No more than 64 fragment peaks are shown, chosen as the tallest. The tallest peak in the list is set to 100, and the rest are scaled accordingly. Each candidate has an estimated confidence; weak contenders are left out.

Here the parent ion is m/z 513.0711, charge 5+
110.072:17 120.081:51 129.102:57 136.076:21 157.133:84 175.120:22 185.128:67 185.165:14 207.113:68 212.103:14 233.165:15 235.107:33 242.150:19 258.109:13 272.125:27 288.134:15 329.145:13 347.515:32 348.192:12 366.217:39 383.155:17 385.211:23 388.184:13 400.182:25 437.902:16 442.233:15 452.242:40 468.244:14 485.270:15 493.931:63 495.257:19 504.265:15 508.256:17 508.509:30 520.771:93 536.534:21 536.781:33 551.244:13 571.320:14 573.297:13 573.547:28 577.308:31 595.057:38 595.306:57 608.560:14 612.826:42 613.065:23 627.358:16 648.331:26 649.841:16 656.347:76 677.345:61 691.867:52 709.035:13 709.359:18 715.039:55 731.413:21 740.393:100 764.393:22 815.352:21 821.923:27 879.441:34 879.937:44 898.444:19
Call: LASFLSGKDYPASAIHGDKSQGRR
Match probability: 99%
Other possibilities: none
Modifications: none | Monoisotopic mass: 2560.3146 Da | Protein match: DEAD-box ATP-dependent RNA helicase RhpA (Amuc_0015, B2UL73) | Organism: Akkermansia muciniphila | Order not fixed by the main ion series: L1-A2, S3-F4, G7-K8, G17-D18, K19-R23
Ions assigned:
110.072 17 imm. H
120.081 51 imm. F
129.102 57 unassigned
136.076 21 imm. Y
157.133 84 a2
175.120 22 y1
185.128 67 b2
185.165 14 unassigned
207.113 68 internal-SF-CO
212.103 14 unassigned
233.165 15 unassigned
235.107 33 internal-SF
242.150 19 unassigned
258.109 13 unassigned
272.125 27 unassigned
288.134 15 unassigned
329.145 13 unassigned
347.515 32 y9+++
348.192 12 internal-SFL
366.217 39 y6++
383.155 17 unassigned
385.211 23 y10+++
388.184 13 internal-SGKD
400.182 25 unassigned
437.902 16 y12+++
442.233 15 unassigned
452.242 40 y8++
468.244 14 unassigned
485.270 15 unassigned
493.931 63 y14+++
495.257 19 unassigned
504.265 15 unassigned
508.256 17 unassigned
508.509 30 unassigned
520.771 93 y9++
536.534 21 unassigned
536.781 33 unassigned
551.244 13 unassigned
571.320 14 unassigned
573.297 13 unassigned
573.547 28 unassigned
577.308 31 y10++
595.057 38 unassigned
595.306 57 unassigned
608.560 14 unassigned
612.826 42 y11++
613.065 23 unassigned
627.358 16 unassigned
648.331 26 y18+++
649.841 16 unassigned
656.347 76 y12++
677.345 61 y19+++
691.867 52 y13++
709.035 13 unassigned
709.359 18 unassigned
715.039 55 y20+++
731.413 21 unassigned
740.393 100 y14++
764.393 22 unassigned
815.352 21 unassigned
821.923 27 y15++
879.441 34 y16++
879.937 44 y16++ isotope
898.444 19 unassigned

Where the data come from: Species sampled: Akkermansia muciniphila ATCC BAA-835. Sample details: strain: MucT (ATCC BAA-835); material: cells; medium: basal medium; treatment: vehicle control; time: 12 h. The protease used was trypsin. Peptides were fragmented with HCD and the spectra were recorded on Orbitrap Exploris 480.